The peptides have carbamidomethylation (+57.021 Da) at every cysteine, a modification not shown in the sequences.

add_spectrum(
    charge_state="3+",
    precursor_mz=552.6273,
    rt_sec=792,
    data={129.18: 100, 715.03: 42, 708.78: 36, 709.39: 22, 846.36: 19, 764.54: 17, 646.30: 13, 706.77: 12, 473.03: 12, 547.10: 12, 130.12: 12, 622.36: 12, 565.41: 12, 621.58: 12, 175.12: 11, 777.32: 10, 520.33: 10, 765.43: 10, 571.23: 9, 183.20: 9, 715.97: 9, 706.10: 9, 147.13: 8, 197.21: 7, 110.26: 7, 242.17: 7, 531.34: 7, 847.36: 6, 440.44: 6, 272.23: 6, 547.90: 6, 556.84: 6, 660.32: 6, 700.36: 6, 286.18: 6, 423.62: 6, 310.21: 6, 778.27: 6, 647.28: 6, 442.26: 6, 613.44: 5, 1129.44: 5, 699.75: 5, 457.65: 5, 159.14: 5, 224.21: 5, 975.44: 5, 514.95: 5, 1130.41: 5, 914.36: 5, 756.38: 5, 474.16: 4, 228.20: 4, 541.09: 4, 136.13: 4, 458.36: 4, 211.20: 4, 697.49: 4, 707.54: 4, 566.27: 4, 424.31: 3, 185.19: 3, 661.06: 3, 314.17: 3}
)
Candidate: KVWLTNHMDEVKR, probability 99%
Elemental formula: C73H118N22O20S
Precursor mass error: -0.8 ppm
Matched intensity: 31%
Cleavages seen: 10 of 12
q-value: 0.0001
Source protein: DNA topoisomerase 2 (Top2, P15348)
Protein positions: 642-654
Taxon: Drosophila melanogaster
Order not fixed by the main ion series: E10-K12
Interpreted peaks: 159.14 -> imm W; 175.12 -> y1; 211.20 -> b2-NH3; 228.20 -> b2; 286.18 -> y2-NH3; 440.44 -> b7 2+; 457.65 -> y7 2+; 514.95 -> y8 2+; 531.34 -> y4; 565.41 -> y9 2+; 621.58 -> y10 2+; 646.30 -> y5; 647.28 -> y5 isotope; 706.10 -> y11-H2O 2+; 715.03 -> y11 2+; 764.54 -> y12 2+; 777.32 -> y6; 778.27 -> y6 isotope; 914.36 -> y7; 1129.44 -> y9; 1130.41 -> y9 isotope

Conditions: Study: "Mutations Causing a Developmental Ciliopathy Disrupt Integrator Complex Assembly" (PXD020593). The study's record names Drosophila melanogaster and Homo sapiens. The study identifies INTS13 germline variants in families with an oral-facial-digital ciliopathy and tests how they affect Integrator complex assembly. These runs are affinity pull-downs from nuclear extracts of S2 cells expressing tagged wild-type INTS13, the two patient-derived INTS13 variants, or INTS15, compared with control pull-downs, to identify co-purifying Integrator subunits. Sample details: strain: S2. enzyme=trypsin. Data acquired on Orbitrap Fusion. Fragment m/z values are accurate only to about 0.5.